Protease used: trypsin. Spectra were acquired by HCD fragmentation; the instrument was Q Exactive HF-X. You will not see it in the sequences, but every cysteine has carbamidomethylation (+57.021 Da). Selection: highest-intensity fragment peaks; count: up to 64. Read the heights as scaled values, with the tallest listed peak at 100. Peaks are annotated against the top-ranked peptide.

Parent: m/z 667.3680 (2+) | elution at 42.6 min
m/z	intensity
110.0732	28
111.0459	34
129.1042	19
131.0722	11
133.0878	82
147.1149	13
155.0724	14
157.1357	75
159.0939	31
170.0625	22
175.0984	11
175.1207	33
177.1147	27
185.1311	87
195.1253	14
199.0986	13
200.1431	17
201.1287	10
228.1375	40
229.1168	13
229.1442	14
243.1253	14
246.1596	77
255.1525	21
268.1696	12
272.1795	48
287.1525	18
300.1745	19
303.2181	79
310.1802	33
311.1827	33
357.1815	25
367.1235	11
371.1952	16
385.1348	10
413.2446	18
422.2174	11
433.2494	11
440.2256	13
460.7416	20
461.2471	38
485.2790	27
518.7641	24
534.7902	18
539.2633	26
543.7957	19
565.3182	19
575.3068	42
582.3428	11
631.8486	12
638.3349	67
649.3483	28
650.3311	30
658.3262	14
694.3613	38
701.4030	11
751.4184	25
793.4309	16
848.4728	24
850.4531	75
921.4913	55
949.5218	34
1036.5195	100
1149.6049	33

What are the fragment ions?
- 175.1207: y1
- 303.2181: y2
- 565.3182: y4
- 694.3613: y5
- 793.4309: y6
- 850.4531: y7
- 921.4913: y8
- 461.2471: y8²⁺
- 1036.5195: y9
- 518.7641: y9²⁺
- 1149.6049: y10
- 575.3068: y10²⁺
- 631.8486: y11²⁺
- 185.1311: b2
- 413.2446: b4
- 157.1357: a2
- 228.1375: internal-AGV
- 357.1815: internal-IDAG

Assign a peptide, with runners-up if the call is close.
- ALIDAGVEFDKR	very high